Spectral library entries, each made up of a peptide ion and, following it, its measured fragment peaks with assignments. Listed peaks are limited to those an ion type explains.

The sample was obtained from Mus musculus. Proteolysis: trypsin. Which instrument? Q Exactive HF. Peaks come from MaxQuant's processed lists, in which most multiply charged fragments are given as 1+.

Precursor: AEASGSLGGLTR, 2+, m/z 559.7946
(143.118,10) (internal-LG-CO)
(159.077,10) (internal-AS)
(171.113,12) (internal-LG)
(173.092,56) (a_2)
(175.119,15) (y_1)
(201.087,72) (b_2)
(201.124,4) (internal-SL)
(272.124,22) (b_3)
(341.146,7) (b_4-H2O)
(359.157,7) (b_4)
(446.273,10) (y_4)
(503.294,74) (y_5)
(616.379,35) (y_6)
(703.410,26) (y_7)
(760.432,74) (y_8)
(847.462,63) (y_9)
(900.492,7) (y_10-H2O)
(918.501,100) (y_10)
Posterior probability: 99%

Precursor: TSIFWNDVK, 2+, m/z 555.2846
(147.113,11) (y_1)
(161.092,24) (a_2)
(189.087,21) (b_2)
(246.181,13) (y_2)
(284.160,22) (b_3-H2O)
(361.208,7) (y_3)
(416.156,8) (internal-WND)
(475.251,22) (y_4)
(563.227,15) (internal-FWND)
(661.331,54) (y_5)
(808.398,100) (y_6)
(921.483,38) (y_7)
Posterior probability: 99%

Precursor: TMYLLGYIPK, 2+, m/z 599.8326
(147.113,10) (y_1)
(205.101,67) (a_2)
(233.095,52) (b_2)
(244.165,61) (y_2)
(334.176,5) (internal-LGY)
(396.159,24) (b_3)
(447.258,8) (internal-YLLG)
(577.334,37) (y_5)
(690.419,44) (y_6)
(803.500,22) (y_7)
(966.566,100) (y_8)
Posterior probability: 99%

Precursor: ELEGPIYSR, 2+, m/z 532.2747
(155.082,7) (internal-GP)
(158.093,2) (y_1-NH3)
(175.119,13) (y_1)
(183.150,15) (internal-PI-CO)
(187.072,9) (internal-EG)
(211.144,7) (internal-PI)
(215.139,57) (a_2)
(225.124,18) (b_2-H2O)
(243.134,9) (b_2)
(245.124,2) (y_2-NH3)
(251.103,5) (internal-YS)
(262.151,20) (y_2)
(354.166,7) (b_3-H2O)
(408.187,4) (y_3-NH3)
(425.215,57) (y_3)
(523.765,2) (parent-NH3++)
(538.299,9) (y_4)
(635.352,63) (y_5)
(692.374,100) (y_6)
(803.405,14) (y_7-H2O)
(821.415,71) (y_7)
Posterior probability: 99%

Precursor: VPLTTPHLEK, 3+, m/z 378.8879
(147.113,12) (y_1)
(169.134,6) (a_2)
(175.108,8) (internal-TT-CO)
(183.150,46) (internal-PL-CO)
(187.145,7) (internal-LT-CO)
(197.129,10) (b_2)
(203.103,8) (internal-TT)
(211.144,16) (internal-PL)
(215.140,6) (internal-LT)
(235.119,13) (internal-PH)
(251.150,6) (internal-HL)
(258.145,5) (y_2-H2O)
(276.156,5) (y_2)
(389.240,14) (y_3)
(509.290,6) (y_9-H2O++)
(526.300,11) (y_4)
(623.352,84) (y_5)
(647.351,9) (internal-PLTTPH)
(706.389,9) (y_6-H2O)
(724.401,23) (y_6)
(825.448,45) (y_7)
(938.534,24) (y_8)
(1035.585,100) (y_9)
Posterior probability: 99%